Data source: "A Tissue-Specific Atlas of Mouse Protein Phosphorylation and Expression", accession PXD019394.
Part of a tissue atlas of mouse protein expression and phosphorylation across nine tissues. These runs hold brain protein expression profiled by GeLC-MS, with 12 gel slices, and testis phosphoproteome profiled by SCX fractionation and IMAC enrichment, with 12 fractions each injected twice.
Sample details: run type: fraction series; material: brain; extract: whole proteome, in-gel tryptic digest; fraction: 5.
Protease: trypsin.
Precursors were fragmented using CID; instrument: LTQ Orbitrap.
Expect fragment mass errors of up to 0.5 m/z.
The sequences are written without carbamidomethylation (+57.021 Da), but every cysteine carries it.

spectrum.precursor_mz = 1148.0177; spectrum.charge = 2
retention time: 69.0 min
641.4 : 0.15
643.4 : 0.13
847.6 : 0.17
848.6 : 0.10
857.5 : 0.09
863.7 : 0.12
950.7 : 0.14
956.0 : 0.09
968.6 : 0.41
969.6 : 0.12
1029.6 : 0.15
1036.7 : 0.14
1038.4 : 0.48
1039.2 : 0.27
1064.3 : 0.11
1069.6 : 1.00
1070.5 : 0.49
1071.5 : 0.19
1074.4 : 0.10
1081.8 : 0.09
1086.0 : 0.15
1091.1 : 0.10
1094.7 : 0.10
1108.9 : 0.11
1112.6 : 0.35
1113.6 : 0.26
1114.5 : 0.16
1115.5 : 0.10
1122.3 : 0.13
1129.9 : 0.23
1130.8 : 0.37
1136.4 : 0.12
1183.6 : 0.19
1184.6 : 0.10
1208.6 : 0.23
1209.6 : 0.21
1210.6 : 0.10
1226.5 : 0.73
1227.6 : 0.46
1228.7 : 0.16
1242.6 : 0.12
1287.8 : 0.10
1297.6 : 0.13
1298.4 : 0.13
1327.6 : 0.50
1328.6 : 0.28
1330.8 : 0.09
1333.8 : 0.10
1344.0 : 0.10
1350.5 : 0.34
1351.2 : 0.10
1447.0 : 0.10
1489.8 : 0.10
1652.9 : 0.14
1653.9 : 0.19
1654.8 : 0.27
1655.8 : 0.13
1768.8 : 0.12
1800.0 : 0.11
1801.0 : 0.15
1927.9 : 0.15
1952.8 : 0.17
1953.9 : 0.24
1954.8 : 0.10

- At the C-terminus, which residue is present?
  D (aspartate).

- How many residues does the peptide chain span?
  It contains 21 residues.

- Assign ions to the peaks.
  641.4 → b6
643.4 → y5
857.5 → y7
968.6 → b9
969.6 → b9+i
1069.6 → y9
1070.5 → y9+i
1112.6 → b11
1113.6 → b11+i
1183.6 → y10
1184.6 → y10+i
1208.6 → b12-H2O
1226.5 → b12
1227.6 → b12+i
1327.6 → y12
1328.6 → y12+i
1652.9 → b16
1654.8 → y15
1655.8 → y15+i
1768.8 → y16
1800.0 → b17
1801.0 → b17+i
1927.9 → b18
1952.8 → y18
1953.9 → y18+i

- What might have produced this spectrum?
  1. TLQPSNPTEGSNPDTLFQFSD | 99%

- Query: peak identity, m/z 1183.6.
  m/z 1183.6 is identified as y10, representing the last 10 residues (NPDTLFQFSD), charge 1+.

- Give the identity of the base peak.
  Ion y9 is the peak at m/z 1069.6: the last 9 residues (PDTLFQFSD), charge 1+.

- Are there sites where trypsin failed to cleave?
  Zero.